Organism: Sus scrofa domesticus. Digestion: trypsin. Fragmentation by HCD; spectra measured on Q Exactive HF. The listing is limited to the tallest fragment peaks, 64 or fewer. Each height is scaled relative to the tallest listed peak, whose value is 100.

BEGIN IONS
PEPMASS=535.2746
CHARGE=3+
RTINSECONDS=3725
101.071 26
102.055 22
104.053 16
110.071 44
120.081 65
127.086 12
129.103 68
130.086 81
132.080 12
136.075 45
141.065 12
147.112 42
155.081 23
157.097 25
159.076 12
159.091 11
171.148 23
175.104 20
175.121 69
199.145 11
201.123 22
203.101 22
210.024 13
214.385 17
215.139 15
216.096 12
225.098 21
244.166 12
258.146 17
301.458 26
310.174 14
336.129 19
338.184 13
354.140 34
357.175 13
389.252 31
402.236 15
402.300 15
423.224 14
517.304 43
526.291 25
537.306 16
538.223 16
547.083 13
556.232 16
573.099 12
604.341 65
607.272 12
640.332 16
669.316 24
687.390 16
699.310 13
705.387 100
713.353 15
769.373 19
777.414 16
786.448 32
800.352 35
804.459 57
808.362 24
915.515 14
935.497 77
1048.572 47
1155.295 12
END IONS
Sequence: TTESHLMVTSQTLR (secure)
Mods: none | Molecular formula: C66H114N20O24S | Calculated mass: 1602.8036 Da | Precursor error: -1.0 ppm | Bonds covered: 9 of 13 | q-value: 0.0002 | Order not shown by the fragments: E3-H5, T12-L13
What each peak is: 705.387 [y6], 935.497 [y8], 175.121 [y1], 604.341 [y5], 804.459 [y7], 1048.572 [y9], 110.071 [imm(H)], 517.304 [y4], 800.352 [b7], 354.140 [internal-ESH], 786.448 [y7-H2O], 389.252 [y3], 101.071 [imm(Q)], 669.316 [b6], 102.055 [imm(E)], 201.123 [internal-VT], 203.101 [b2], 225.098 [internal-SH], 175.104 [a2], 336.129 [internal-ESH-H2O], 687.390 [y6-H2O], 538.223 [b5-H2O], 104.053 [imm(M)], 556.232 [b5], 215.139 [internal-TL], 338.184 [internal-SHL], 216.096 [internal-SQ]